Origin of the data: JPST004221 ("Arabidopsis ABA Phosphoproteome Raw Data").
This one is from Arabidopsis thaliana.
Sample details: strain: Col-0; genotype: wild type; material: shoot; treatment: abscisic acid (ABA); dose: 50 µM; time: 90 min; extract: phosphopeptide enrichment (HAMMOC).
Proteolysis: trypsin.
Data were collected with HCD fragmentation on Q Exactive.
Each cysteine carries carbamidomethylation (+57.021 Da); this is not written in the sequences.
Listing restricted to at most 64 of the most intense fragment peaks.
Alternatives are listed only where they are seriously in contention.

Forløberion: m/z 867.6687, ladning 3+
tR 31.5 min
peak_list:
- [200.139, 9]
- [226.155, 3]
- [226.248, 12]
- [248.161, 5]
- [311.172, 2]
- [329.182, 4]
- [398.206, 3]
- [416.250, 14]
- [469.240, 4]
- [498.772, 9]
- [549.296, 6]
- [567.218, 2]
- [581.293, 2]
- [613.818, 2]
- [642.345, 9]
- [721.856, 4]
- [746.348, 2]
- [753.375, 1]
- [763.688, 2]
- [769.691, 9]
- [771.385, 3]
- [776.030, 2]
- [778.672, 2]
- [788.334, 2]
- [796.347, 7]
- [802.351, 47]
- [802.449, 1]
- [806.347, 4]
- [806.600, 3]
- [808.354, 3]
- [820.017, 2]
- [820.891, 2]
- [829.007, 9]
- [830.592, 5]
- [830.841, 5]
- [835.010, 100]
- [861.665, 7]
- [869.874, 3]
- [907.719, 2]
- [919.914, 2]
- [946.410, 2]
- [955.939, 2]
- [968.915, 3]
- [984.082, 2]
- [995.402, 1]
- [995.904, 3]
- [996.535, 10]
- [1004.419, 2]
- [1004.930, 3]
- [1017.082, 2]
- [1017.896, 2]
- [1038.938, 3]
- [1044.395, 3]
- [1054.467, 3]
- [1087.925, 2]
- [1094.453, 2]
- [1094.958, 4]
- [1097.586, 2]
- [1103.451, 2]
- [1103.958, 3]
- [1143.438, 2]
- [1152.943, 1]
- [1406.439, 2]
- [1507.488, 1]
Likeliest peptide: AKES[Phospho]AS[Phospho]ES[Phospho]ESEETPKEPEPATK [85%] or AKES[Phospho]AS[Phospho]ESES[Phospho]EETPKEPEPATK [10%]
The fragments leave the site open.
PTMs: phosphorylation on S4, phosphorylation on S6 and phosphorylation on S8 | Elemental formula: C97H160N25O52P3 | Calculated mass: 2599.9857 Da | Precursor mass error: -0.5 ppm | Bonds covered: 12 of 21 | Measured neutral mass: 2599.984 Da
Labelled peaks for the leading candidate:
| m/z | ion |
|---|---|
| 200.139 | b2 |
| 226.155 | int(PK) |
| 248.161 | y2 |
| 311.172 | b3-H2O |
| 329.182 | b3 |
| 398.206 | b4-H3PO4 |
| 416.250 | y4 |
| 469.240 | b5-H3PO4 |
| 498.772 | y9²⁺ |
| 549.296 | y10²⁺ |
| 567.218 | b5 |
| 581.293 | int(PKEPE) |
| 613.818 | y11²⁺ |
| 642.345 | y6 |
| 721.856 | y13²⁺ |
| 753.375 | y7-H2O |
| 771.385 | y7 |
| 820.891 | y15-H3PO4²⁺ |
| 835.010 | p-H3PO4³⁺ |
| 861.665 | p-H2O³⁺ |
| 869.874 | y15²⁺ |
| 968.915 | y17-H3PO4²⁺ |
| 996.535 | y9 |
| 1004.419 | y18-H3PO4²⁺ |
| 1004.930 | y18-H3PO4²⁺ 13C |
| 1017.896 | y17²⁺ |
| 1044.395 | b18-H3PO4²⁺ |
| 1087.925 | y19-H3PO4²⁺ |
| 1097.586 | y10 |
| 1406.439 | b12-H3PO4 |
| 1507.488 | b13-H3PO4 |